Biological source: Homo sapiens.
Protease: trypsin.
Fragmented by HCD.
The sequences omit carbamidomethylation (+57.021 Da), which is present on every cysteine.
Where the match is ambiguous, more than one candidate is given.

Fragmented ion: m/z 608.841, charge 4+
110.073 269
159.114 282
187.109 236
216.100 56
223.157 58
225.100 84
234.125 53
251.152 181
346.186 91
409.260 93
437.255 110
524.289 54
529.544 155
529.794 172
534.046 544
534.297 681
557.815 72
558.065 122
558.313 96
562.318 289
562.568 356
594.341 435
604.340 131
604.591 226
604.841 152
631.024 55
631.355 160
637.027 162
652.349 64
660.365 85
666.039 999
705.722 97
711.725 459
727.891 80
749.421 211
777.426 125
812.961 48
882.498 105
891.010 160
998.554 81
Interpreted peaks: 110.073: Imm-H, 159.114: a2, 187.109: b2, 216.100: internal SQ, 223.157: internal LH-28, 225.100: internal HS, 251.152: internal LH, 346.186: y3, 409.260: a4, 437.255: b4, 524.289: b5, 534.046: y19^4, 534.297: y19^4 M+1, 562.318: y20^4, 562.568: y20^4 M+1, 594.341: y16^3, 604.340: precursor-18^4, 604.591: precursor-17^4, 604.841: precursor-17^4 M+1, 637.027: y17^3, 652.349: b6, 666.039: y18^3, 711.725: y19^3, 727.891: y13-17^2, 749.421: y20^3, 777.426: y14-17^2, 882.498: y16-17^2, 891.010: y16^2, 998.554: y18^2
Suggested sequence: SVLHSQPIVSIRVWGVGRDNGR 90%
Mods: none | Molecular formula: C106H174N36O30 | Calculated monoisotopic mass: 2431.3197 Da | Explained intensity: 86% | Protein: Amyloid beta precursor protein binding family B member 2 (APBB2, Q92870) | Protein positions: 488-509 | Observed mass: 2431.335 Da